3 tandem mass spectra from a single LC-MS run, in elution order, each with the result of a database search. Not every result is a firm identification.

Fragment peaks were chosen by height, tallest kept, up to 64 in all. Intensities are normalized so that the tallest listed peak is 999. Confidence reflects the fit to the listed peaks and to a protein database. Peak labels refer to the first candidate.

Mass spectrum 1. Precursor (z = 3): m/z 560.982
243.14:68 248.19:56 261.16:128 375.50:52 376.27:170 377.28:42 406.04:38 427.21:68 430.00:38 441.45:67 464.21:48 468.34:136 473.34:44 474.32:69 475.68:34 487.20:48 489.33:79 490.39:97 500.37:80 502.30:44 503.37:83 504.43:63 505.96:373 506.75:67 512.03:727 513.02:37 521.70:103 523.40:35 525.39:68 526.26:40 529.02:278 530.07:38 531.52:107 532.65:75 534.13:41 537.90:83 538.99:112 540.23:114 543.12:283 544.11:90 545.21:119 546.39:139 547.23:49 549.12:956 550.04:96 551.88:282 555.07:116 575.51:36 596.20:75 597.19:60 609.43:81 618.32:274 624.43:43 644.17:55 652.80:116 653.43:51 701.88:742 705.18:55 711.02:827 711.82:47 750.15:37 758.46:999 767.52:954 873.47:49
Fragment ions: -
Putative IDs: unidentified

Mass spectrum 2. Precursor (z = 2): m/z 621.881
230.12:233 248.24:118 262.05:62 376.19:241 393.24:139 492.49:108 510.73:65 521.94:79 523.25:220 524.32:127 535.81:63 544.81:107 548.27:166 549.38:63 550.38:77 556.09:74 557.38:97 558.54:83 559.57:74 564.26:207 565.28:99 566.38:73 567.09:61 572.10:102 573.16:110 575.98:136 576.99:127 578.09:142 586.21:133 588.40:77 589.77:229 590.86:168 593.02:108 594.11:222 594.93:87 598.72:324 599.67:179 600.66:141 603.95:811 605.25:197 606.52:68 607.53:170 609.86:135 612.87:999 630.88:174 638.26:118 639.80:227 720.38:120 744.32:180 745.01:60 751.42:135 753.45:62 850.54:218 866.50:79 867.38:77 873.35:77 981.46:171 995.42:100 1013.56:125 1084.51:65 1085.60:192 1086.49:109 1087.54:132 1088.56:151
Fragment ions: -
Putative IDs: none found

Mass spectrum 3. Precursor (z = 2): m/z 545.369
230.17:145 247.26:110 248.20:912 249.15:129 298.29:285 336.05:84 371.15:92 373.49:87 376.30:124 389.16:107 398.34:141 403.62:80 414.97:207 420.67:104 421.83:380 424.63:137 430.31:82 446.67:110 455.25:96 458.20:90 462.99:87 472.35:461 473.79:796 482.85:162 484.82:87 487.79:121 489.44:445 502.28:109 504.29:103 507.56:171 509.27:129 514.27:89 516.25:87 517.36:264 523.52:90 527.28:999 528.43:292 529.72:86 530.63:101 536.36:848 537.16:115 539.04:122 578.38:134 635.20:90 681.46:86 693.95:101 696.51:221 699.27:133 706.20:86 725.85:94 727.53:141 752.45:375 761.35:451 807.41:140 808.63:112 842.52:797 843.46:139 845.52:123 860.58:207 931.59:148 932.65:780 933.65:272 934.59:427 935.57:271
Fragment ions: -
Putative IDs: unknown

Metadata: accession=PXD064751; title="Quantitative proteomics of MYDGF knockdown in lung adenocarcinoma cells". The sample was sourced from Homo sapiens. The digestion used trypsin. Mass spectrometer Orbitrap Fusion Lumos, fragmentation CID. Fragment masses are of low resolution, good to about 0.5 m/z.